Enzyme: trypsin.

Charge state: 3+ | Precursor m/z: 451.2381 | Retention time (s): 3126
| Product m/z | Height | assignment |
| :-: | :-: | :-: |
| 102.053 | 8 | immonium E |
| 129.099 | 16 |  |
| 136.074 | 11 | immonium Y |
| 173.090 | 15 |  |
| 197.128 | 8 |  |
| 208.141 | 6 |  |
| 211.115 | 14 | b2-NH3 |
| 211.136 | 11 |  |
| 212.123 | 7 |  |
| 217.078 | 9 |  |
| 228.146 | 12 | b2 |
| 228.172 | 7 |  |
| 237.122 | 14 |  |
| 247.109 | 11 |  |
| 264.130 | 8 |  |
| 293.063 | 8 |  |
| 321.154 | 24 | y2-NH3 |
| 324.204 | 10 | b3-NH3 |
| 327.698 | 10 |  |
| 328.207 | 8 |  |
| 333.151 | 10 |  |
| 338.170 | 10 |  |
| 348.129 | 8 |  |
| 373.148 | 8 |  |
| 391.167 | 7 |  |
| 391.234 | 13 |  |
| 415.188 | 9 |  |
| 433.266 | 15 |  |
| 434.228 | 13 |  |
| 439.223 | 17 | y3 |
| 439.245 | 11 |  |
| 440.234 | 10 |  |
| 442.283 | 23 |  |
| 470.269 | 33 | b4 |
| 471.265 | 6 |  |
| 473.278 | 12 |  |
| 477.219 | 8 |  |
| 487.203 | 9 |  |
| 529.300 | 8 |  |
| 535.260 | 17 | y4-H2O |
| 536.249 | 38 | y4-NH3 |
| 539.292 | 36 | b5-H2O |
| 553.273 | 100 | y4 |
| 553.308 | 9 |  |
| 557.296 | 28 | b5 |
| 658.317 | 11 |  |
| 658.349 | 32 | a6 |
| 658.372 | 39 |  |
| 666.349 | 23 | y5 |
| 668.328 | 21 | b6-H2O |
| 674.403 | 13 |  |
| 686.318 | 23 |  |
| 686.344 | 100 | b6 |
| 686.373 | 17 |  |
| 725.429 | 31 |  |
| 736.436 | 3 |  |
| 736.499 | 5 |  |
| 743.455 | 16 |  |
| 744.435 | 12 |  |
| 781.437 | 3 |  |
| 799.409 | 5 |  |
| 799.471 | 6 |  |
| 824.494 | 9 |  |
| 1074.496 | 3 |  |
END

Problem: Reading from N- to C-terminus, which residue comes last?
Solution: It is arginine (R).

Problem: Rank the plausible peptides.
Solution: ARLESEINTYR
Certainty: 99%